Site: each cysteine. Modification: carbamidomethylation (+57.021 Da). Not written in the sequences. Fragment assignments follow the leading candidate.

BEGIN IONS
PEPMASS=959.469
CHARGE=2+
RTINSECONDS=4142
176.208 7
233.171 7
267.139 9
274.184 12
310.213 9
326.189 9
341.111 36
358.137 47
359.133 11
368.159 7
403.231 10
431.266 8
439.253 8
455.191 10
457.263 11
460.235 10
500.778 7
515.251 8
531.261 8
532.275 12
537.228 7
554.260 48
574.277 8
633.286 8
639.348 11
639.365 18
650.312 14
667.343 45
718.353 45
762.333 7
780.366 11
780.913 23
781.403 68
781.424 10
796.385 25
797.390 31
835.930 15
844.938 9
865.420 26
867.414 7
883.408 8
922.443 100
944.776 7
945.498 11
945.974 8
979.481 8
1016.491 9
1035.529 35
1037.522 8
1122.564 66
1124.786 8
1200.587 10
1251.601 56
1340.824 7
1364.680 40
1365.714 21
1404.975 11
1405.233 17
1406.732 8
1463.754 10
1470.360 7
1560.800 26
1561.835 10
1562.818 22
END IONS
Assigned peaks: 274.18 (y2 +VR), 403.23 (y3 +E), 532.28 (y4 +E), 718.35 (y5 +W), 865.42 (y6 +F), 922.44 (y7 +G), 1035.53 (y8 +L), 1122.56 (y9 +S), 1251.60 (y10 +E), 1364.68 (y11 +L), 1463.75 (y12 +V), 1560.80 (y13 +P), 780.91 (y13^2+), 844.94 (y14^2+ +Q), 358.14 (b3 +DNQ), 455.19 (b4 +P), 554.26 (b5 +V), 667.34 (b6 +L), 796.39 (b7 +E), 883.41 (b8 +S), 1200.59 (b11 +LGF), 515.25 (y4-NH3), 835.93 (y14-H2O^2+), 341.11 (b3-NH3), 537.23 (b5-NH3), 650.31 (b6-NH3), 979.48 (b9-NH3), 639.35 (a6), 310.21 (PVL internal), 439.25 (PVLE internal)
Interpretation: DNQPVLESLGFWEEVR (secure, 99%)
Chemical formula: C86H128N22O28 | Matched intensity: 65% | Bonds covered: 13 of 15 | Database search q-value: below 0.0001 | Precursor neutral mass: 1916.923 Da | Order not fixed by the main ion series: D1-N2, V15-R16

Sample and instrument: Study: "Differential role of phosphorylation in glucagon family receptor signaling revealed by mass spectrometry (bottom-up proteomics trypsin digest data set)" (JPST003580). Material from Homo sapiens was analysed. Sample details: strain: FreeStyle 293-F; material: cells; treatment: glucagon (1-29); dose: 1 µM; time: 10 min. Protein cleavage by trypsin.